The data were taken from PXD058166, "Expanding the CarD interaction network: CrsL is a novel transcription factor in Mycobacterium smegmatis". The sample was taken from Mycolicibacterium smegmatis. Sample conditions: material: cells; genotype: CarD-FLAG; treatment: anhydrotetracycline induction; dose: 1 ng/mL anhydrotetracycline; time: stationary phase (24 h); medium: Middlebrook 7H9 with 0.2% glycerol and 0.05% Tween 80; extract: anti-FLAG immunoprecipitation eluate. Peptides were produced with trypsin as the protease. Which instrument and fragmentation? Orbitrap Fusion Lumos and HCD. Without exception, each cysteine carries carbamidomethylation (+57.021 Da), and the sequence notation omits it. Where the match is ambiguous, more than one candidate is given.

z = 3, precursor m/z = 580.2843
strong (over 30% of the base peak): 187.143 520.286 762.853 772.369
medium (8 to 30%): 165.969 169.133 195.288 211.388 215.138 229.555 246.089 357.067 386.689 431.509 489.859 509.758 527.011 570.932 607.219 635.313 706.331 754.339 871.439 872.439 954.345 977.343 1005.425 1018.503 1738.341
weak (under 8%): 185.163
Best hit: TLNMNFFVHDPFTR (confidence 0.90)
PTMs: none
Chemical formula: C80H115N21O21S
Mass error: +0.8 ppm
Backbone bonds with an ion: 6 of 13
Protein's organism: Mycolicibacterium smegmatis
Fragment annotation: 187.143 [a2], 215.138 [b2], 246.089 [internal NM], 386.689 [y6^2+], 509.758 [y8^2+], 520.286 [y4], 635.313 [y5], 754.339 [y12-17^2+], 762.853 [y12^2+], 772.369 [y6], 871.439 [y7], 1018.503 [y8]